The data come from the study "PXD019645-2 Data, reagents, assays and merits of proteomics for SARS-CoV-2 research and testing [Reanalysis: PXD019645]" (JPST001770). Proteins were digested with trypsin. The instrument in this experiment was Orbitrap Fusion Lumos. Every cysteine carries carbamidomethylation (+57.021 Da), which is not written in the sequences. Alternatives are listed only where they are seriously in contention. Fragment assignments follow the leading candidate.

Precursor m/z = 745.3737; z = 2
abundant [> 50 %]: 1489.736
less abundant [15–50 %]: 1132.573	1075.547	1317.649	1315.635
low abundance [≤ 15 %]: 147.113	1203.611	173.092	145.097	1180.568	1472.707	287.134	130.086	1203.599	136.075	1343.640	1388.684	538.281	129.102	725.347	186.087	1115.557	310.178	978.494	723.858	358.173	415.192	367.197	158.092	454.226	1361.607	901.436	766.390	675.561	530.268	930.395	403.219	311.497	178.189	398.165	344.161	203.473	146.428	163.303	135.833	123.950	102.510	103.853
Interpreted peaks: 129.102 is y1-H2O, 130.086 is y1-NH3, 136.075 is imm Y, 145.097 is a2, 147.113 is y1, 158.092 is AN-CO internal, 173.092 is b2, 186.087 is AN internal, 287.134 is b3, 310.178 is y2, 358.173 is b4, 367.197 is y3, 398.165 is b5-NH3, 415.192 is b5, 454.226 is y4, 538.281 is y10++, 725.347 is y7, 978.494 is y9, 1075.547 is y10, 1115.557 is y11-NH3, 1132.573 is y11, 1180.568 is b13, 1203.611 is y12, 1315.635 is a14, 1317.649 is y13, 1343.640 is b14, 1388.684 is y14, 1489.736 is parent
Putative peptide: TANAGPPRPSSSGYK
Confidence: 99%
Monoisotopic mass: 1488.7321 Da
Error: +0.5 ppm
Bond coverage: 11 of 14
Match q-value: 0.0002